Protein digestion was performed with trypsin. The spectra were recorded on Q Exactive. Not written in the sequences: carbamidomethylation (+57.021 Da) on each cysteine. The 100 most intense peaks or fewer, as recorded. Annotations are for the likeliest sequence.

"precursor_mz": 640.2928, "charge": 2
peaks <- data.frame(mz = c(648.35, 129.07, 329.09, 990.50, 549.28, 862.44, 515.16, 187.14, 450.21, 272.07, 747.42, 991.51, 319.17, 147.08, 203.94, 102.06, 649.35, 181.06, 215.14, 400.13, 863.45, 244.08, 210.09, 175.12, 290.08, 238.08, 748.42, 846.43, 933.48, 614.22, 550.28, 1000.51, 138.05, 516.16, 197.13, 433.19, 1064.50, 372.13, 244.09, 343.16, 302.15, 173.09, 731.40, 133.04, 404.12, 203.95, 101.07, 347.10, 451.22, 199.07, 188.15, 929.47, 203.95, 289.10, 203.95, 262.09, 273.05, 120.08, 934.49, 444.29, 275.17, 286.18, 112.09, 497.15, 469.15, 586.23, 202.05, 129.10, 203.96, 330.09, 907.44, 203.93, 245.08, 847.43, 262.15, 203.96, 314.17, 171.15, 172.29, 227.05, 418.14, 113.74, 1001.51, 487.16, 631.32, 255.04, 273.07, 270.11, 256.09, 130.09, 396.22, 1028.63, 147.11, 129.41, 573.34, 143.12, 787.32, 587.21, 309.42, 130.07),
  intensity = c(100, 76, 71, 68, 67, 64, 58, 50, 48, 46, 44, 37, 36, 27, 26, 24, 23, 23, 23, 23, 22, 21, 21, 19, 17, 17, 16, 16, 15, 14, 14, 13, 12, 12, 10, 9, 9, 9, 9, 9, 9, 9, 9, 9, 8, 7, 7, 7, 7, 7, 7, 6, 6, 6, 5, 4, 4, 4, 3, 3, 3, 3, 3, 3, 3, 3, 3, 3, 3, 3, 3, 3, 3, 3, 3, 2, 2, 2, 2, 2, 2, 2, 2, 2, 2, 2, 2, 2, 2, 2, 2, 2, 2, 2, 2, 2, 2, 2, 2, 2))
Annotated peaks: 648.35 is y6+; 129.07 is int. GA; 329.09 is b3-H2O+; 990.50 is y10+; 549.28 is y5+; 862.44 is y8+; 515.16 is b5-H2O+; 450.21 is y4+; 272.07 is b2-H2O+; 747.42 is y7+; 991.51 is y10+ M+1; 319.17 is y3+; 102.06 is a1+; 649.35 is y6+ M+1; 400.13 is b4-H2O+; 863.45 is y8+ M+1; 175.12 is y1+; 290.08 is b2+; 748.42 is y7+ M+1; 933.48 is y9+; 614.22 is b6-H2O+; 550.28 is y5+ M+1; 516.16 is b5-H2O+ M+1; 433.19 is y4-NH3+; 244.09 is int. GAD; 343.16 is int. GADV; 302.15 is y3-NH3+; 133.04 is imm C(cam); 404.12 is int. CGAD; 101.07 is int. GA-CO; 347.10 is b3+; 451.22 is y4+ M+1; 289.10 is int. CGA; 262.09 is a2+; 934.49 is y9+ M+1; 112.09 is imm R-NH3; 330.09 is b3-H2O+ M+1; 262.15 is y2+; 314.17 is int. DVV; 418.14 is b4+; 631.32 is y6-NH3+; 273.07 is b2-H2O+ M+1; 130.07 is int. GA M+1
Putative peptide: ECGADVVVMGSR 99%
Modified residues: only the fixed ones; Chemical formula: C50H86N16O19S2; Precursor mass error: +1.1 ppm; Matched intensity: 71%; Backbone bonds with an ion: 10 of 11; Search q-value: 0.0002; Order taken from the database: E1-C2